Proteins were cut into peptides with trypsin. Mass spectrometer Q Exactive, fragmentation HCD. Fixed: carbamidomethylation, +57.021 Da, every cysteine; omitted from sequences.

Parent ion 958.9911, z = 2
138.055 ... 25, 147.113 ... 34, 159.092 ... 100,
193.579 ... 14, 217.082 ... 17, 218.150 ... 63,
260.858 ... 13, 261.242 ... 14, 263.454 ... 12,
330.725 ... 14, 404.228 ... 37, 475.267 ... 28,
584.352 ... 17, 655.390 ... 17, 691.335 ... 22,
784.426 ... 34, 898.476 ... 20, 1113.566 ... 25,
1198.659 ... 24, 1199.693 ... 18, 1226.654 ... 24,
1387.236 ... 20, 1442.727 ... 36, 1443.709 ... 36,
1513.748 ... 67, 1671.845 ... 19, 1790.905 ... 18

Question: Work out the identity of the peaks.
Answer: [(147.113, "y1 +K"), (218.150, "y2 +A"), (404.228, "y3 +W"), (475.267, "y4 +A"), (691.335, "y6 +SE"), (584.352, "b6"), (655.390, "b7 +A"), (784.426, "b8 +E"), (898.476, "b9 +N"), (1113.566, "b11 +QS"), (1226.654, "b12 +L"), (1442.727, "b14 +SE"), (1513.748, "b15 +A"), (1198.659, "a12"), (217.082, "internal SE"), (159.092, "imm W")]

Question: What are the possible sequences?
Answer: RVSAGLAENQSLSEAWAK, 0.99

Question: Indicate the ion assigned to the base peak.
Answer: m/z 159.092 = imm W; the immonium ion of tryptophan.

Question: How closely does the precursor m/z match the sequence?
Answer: Calculated m/z 958.9949 implies an error of -3.9 ppm.

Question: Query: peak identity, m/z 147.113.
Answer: The identity of the m/z 147.113 peak is y1: the last residue (K), charge 1+.